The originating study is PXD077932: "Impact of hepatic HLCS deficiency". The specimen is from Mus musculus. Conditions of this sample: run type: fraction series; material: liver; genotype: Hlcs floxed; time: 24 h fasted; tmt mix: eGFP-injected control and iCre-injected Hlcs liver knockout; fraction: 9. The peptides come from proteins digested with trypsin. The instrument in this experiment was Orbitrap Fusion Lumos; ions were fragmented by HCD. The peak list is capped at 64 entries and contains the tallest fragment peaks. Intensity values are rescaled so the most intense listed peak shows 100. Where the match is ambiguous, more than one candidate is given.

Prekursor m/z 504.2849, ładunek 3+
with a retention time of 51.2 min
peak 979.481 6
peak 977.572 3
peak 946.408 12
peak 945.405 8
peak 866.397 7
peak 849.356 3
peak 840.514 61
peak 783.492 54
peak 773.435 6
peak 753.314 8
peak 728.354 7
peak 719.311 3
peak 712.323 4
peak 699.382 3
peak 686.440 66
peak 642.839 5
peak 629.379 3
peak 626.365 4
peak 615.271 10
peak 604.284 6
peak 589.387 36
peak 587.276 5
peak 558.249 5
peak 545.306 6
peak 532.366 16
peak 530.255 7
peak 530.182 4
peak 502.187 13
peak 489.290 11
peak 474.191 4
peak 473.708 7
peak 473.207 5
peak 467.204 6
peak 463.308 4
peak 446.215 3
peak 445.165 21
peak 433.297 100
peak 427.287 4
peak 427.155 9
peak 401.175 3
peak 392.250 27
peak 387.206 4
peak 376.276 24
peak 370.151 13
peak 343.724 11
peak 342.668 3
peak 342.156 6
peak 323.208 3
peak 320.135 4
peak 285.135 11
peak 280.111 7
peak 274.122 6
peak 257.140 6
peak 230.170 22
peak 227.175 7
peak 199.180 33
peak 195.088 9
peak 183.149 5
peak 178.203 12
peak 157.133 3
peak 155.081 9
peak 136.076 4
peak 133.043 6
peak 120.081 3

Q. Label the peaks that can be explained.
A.
y1+ +K[TMT6plex]: 376.276
y2+ +G: 433.297
y3+ +V: 532.366
y4+ +G: 589.387
y5+ +P: 686.440
y5++: 343.724
y6+ +P: 783.492
y6++: 392.250
y7+ +G: 840.514
y8+ +H: 977.572
y8++: 489.290
y10++ +C[Carbamidomethyl]F: 642.839
y11++ +L: 699.382
b2+ +IL: 227.175
b3+ +C[Carbamidomethyl]: 387.206
b6+ +FHG: 728.354
b9+ +PPG: 979.481
a2+: 199.180
internal GP: 155.081
internal HG: 195.088
internal FH-CO: 257.140
internal LC[Carbamidomethyl]: 274.122
internal FH: 285.135
internal FHG: 342.156
internal C[Carbamidomethyl]FH: 445.165
internal C[Carbamidomethyl]FHG: 502.187
internal LC[Carbamidomethyl]FH: 558.249
imm(F): 120.081
imm(C(cam)): 133.043
tag ion: 230.170

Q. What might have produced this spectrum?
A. ILC[Carbamidomethyl]FHGPPGVGK[TMT6plex], 99%

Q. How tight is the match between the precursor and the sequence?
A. A theoretical m/z of 504.2849 puts the error at 0.0 ppm.

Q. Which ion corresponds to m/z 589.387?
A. m/z 589.387 is labelled y4+, which refers to the last 4 residues (GVGK), charge 1+.

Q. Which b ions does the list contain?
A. b2, b3, b6 and b9.